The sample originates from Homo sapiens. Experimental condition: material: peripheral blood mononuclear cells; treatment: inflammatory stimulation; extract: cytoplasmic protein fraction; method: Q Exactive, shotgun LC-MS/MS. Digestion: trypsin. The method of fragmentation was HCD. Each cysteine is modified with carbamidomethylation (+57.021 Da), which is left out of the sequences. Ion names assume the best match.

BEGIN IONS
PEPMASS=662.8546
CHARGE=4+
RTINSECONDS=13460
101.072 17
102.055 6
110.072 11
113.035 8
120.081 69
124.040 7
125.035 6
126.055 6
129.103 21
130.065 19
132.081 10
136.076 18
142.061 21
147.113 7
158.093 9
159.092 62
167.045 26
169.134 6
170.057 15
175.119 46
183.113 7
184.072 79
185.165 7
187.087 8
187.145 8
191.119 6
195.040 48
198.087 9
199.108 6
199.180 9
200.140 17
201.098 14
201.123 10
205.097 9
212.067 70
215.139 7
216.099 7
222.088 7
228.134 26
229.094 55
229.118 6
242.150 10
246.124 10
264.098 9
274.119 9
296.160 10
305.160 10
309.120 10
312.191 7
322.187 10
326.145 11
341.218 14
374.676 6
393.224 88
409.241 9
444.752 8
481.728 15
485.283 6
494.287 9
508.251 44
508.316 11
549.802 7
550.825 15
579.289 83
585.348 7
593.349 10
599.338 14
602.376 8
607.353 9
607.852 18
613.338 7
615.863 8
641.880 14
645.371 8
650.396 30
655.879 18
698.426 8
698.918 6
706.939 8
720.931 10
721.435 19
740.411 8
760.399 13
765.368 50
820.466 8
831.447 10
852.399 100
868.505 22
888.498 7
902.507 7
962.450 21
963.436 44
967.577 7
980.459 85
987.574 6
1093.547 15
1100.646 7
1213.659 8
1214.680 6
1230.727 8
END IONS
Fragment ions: 175.119: y1, 322.187: y2, 393.224: y3, 508.251: y4, 579.289: y5, 765.368: y6, 852.399: y7, 980.459: y8, 1093.547: y9, 229.094: b2, 326.145: b3, 158.093: y1-NH3, 305.160: y2-NH3, 374.676: y6-NH3^2, 962.450: y8-H2O, 963.436: y8-NH3, 481.728: y8-H2O^2, 212.067: b2-NH3, 309.120: b3-NH3, 201.098: a2, 187.145: int(TI-CO), 198.087: int(QS-H2O), 199.108: int(PT), 200.140: int(LN-CO), 215.139: int(TI), 216.099: int(QS), 228.134: int(LN), 242.150: int(IQ), 246.124: int(SW-CO), 274.119: int(SW), 296.160: int(PPT), 312.191: int(PTI), 341.218: int(LNL), 508.316: int(PPTIV), 645.371: int(PPTIVH), 101.072: Q immonium, 110.072: H immonium, 120.081: F immonium, 159.092: W immonium
Best match: NNPPTIVHDKVLNLIQSWADAFR
Estimated confidence: 99%
Not ruled out: -
Theoretical neutral mass: 2647.3871 Da | Backbone bonds with an ion: 11 of 22 | Protein: Target of Myb1 membrane trafficking protein (TOM1, O60784) | Location: 107-129 | Taxon: Homo sapiens